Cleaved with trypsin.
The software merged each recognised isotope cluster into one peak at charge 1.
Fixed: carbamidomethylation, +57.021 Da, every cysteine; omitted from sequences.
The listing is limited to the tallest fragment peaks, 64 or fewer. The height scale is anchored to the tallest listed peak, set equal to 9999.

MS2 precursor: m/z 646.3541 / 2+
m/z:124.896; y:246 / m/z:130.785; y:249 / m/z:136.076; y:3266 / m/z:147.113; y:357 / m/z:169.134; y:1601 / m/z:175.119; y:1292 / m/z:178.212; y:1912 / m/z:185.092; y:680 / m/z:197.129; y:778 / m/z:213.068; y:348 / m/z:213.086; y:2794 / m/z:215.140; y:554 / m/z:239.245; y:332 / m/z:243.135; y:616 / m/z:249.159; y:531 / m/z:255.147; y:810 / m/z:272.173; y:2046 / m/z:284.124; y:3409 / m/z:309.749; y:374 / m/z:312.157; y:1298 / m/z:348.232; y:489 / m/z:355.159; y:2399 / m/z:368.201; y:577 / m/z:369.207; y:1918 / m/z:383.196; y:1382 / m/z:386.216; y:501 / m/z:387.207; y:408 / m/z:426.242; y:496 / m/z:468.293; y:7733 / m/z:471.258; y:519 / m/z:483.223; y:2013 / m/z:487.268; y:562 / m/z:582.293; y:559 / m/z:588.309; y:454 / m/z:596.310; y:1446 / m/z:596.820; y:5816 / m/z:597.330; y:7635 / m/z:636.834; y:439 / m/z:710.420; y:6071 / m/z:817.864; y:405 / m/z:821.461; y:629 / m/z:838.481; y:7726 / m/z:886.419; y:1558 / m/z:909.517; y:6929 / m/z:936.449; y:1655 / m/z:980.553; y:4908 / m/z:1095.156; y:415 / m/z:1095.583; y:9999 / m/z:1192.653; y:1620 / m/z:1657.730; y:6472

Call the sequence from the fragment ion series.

Converting the precursor at m/z 646.3541 (2+) to neutral mass gives 1290.694 Da.

The y-ion series, read from the C-terminus, with a start of 19.018 (water plus a proton):
y1 175.119: +156.101 = R
y2 272.173: +97.054 = P
y4 468.293: +196.120 = perhaps P + V (order unknown)
y5 597.330: +129.037 = E
y6 710.420: +113.090 = L/I
y7 838.481: +128.061 = Q
y8 909.517: +71.036 = A
y9 980.553: +71.036 = A
y10 1095.583: +115.030 = D
Gap between the last y ion and the whole peptide (MH+): 196.12 = perhaps P + V (order unknown)

b ladder, starting at 1.007 for a proton, read from the N-terminus:
b2 197.129: +196.122 = perhaps P + V (order unknown)
b3 312.157: +115.028 = D
b4 383.196: +71.039 = A
b6 582.293: +199.097 = perhaps A + Q (order unknown)

Together the steps give [196.122 Da]DAAQLE[196.120 Da]PR, with each open stretch written as its mass. L stands for leucine or isoleucine, which have the same mass.

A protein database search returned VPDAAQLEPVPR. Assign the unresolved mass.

196.122 Da is VP, whose residues add up to 196.121.
196.120 Da is PV, whose residues add up to 196.121.
Peptide mass: 1290.693 Da (calculated).

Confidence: 0.99
Peaks accounted for: 1095.583 = y10 | 468.293 = y4 | 838.481 = y7 | 597.330 = y5 | 909.517 = y8 | 710.420 = y6 | 596.820 = y11²⁺ | 980.553 = y9 | 284.124 = PDA internal | 213.086 = PD internal | 272.173 = y2 | 483.223 = PDAAQ internal | 169.134 = a2 | 383.196 = b4 | 312.157 = b3 | 175.119 = y1 | 255.147 = y2-NH3 | 197.129 = b2 | 185.092 = PD-CO internal | 821.461 = y7-NH3 | 243.135 = LE internal | 582.293 = b6 | 215.140 = LE-CO internal | 588.309 = y11-NH3²⁺